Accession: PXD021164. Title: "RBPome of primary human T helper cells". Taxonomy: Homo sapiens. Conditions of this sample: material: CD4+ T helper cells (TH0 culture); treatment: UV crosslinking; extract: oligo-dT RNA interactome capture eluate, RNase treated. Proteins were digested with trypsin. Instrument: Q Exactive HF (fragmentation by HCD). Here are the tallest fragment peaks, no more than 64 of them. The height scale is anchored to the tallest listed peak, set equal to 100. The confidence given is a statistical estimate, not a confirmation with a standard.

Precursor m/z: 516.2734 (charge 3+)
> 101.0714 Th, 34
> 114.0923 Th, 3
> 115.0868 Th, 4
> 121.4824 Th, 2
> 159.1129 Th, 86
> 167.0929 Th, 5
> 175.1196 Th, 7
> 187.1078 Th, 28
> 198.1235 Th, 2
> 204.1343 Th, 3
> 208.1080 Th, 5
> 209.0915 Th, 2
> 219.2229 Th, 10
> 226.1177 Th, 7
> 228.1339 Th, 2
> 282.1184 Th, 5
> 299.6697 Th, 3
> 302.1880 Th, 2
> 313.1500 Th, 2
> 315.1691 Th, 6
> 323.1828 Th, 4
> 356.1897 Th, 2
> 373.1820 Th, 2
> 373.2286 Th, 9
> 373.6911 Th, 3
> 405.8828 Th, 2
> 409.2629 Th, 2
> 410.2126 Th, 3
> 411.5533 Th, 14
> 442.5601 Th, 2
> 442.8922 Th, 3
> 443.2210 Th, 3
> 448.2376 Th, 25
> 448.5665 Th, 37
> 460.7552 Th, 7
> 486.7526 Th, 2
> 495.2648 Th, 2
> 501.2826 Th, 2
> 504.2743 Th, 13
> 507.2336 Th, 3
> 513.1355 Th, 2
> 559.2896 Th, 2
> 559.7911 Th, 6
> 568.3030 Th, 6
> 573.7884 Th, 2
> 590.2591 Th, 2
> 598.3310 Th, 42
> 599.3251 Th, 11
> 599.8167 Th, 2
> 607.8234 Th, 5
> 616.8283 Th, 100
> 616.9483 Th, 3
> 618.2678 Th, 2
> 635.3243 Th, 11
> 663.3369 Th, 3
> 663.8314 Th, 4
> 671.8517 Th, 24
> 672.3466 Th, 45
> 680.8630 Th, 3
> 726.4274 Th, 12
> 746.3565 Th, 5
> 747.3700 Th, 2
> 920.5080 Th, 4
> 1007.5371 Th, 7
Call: SVQPQSH(cam)KPQPTR
Match confidence: 90%
Modifications: carbamidomethylation on H7
Theoretical neutral mass: 1545.8012 Da
Explained intensity: 75%
Bond coverage: 9 of 12
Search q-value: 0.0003
Measured neutral mass: 1545.798 Da
Order not fixed by the main ion series: S1-V2, Q10-T12
Identified fragments: 616.8283 is y(10)^2, 159.1129 is a(2), 672.3466 is y(11)-NH3^2, 598.3310 is y(5), 101.0714 is Q immonium, 187.1078 is b(2), 671.8517 is y(11)-H2O^2, 411.5533 is y(10)^3, 504.2743 is y(8)^2, 726.4274 is y(6), 635.3243 is internal PQSH(cam)K, 226.1177 is internal QP, 175.1196 is y(1), 460.7552 is y(7)^2, 1007.5371 is y(8), 568.3030 is y(9)^2, 315.1691 is b(3), 559.7911 is y(9)-NH3^2, 607.8234 is y(10)-H2O^2, 282.1184 is internal SH(cam), 920.5080 is y(7), 323.1828 is internal H(cam)K, 680.8630 is y(11)^2, 507.2336 is internal PQSH(cam), 299.6697 is y(5)^2, 410.2126 is internal SH(cam)K, 501.2826 is y(4), 313.1500 is internal PQS, 495.2648 is y(8)-H2O^2, 228.1339 is internal VQ, 356.1897 is y(3)-NH3, 198.1235 is internal QP-CO